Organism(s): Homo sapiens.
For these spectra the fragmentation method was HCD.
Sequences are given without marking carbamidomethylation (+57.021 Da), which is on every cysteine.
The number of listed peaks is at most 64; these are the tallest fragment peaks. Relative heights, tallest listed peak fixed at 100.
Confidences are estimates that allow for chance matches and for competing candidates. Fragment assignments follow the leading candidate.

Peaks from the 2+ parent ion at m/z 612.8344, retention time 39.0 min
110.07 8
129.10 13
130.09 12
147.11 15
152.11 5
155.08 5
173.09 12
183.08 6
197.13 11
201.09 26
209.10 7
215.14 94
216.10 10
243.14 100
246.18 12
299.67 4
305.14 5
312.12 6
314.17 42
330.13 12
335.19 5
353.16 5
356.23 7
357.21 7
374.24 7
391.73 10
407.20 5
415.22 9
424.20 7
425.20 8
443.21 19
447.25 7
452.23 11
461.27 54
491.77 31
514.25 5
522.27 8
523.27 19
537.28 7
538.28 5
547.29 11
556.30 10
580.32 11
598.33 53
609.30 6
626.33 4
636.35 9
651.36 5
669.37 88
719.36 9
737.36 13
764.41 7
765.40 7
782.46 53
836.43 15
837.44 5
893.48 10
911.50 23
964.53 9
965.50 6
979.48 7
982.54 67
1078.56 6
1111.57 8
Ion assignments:
- y1, 147.11
- y2, 246.18
- y3, 374.24
- y4, 461.27
- y5, 598.33
- y5++, 299.67
- y6, 669.37
- y6++, 335.19
- y7, 782.46
- y7++, 391.73
- y8, 911.50
- y9, 982.54
- y9++, 491.77
- y10, 1111.57
- b2, 243.14
- b3, 314.17
- b4, 443.21
- b5, 556.30
- b9, 979.48
- b10, 1078.56
- y1-H2O, 129.10
- y1-NH3, 130.09
- y3-H2O, 356.23
- y3-NH3, 357.21
- y5-H2O, 580.32
- y6-H2O, 651.36
- y8-H2O, 893.48
- y8-H2O++, 447.25
- y9-H2O, 964.53
- y9-NH3, 965.50
- y10-H2O++, 547.29
- b4-H2O, 425.20
- a2, 215.14
- a4, 415.22
- int. EA-CO, 173.09
- int. EA-H2O, 183.08
- int. EA, 201.09
- int. AH, 209.10
- int. SQ, 216.10
- int. EAE-H2O, 312.12
- int. EAE, 330.13
- int. HSQ, 353.16
- int. AHSQ, 424.20
- int. HSQV, 452.23
- immonium H, 110.07
Best match: LEAEIAHSQVK
Estimated confidence: 99%
Other contenders: -
Elemental formula: C53H89N15O18; Calculated mass: 1223.6510 Da; Matched intensity: 86%; Observed mass: 1223.654 Da